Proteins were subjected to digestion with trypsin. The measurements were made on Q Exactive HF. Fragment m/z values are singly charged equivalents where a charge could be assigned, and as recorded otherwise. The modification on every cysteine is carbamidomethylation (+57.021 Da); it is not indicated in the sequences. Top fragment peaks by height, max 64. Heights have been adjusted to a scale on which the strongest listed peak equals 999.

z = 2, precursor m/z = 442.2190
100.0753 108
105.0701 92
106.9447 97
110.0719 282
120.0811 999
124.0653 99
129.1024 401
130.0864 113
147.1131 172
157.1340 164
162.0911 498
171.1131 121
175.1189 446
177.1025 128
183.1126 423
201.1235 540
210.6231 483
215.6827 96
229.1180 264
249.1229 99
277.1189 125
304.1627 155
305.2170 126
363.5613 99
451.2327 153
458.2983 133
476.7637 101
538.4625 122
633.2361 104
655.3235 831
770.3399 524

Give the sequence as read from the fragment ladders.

A precursor at m/z 442.2190 with charge 2+ means a neutral mass of 882.423 Da.

y ladder (C-terminus first), start = water + proton (19.018):
y1 175.1189: +156.1011 = R
y2 304.1627: +129.0438 = E
y3 451.2327: +147.0700 = F
y5 655.3235: +204.0908 = a gap that could be F + G
y6 770.3399: +115.0164 = D
Gap between the last y ion and the whole peptide (MH+): 113.09 = L/I

Result: LD<gap 204.0908>FER, incomplete where a mass is shown. Leu and Ile weigh the same, so both are written L.

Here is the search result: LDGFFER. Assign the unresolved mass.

GF weighs 204.090, for the gap of 204.0908.
Its calculated mass is 882.424 Da, and the precursor gives 882.423.

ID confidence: firm
Interpreted peaks: 120.0811 immonium F, 175.1189 y1, 201.1235 a2, 229.1180 b2, 249.1229 internal FE-CO, 277.1189 internal FE, 304.1627 y2, 451.2327 y3, 655.3235 y5, 770.3399 y6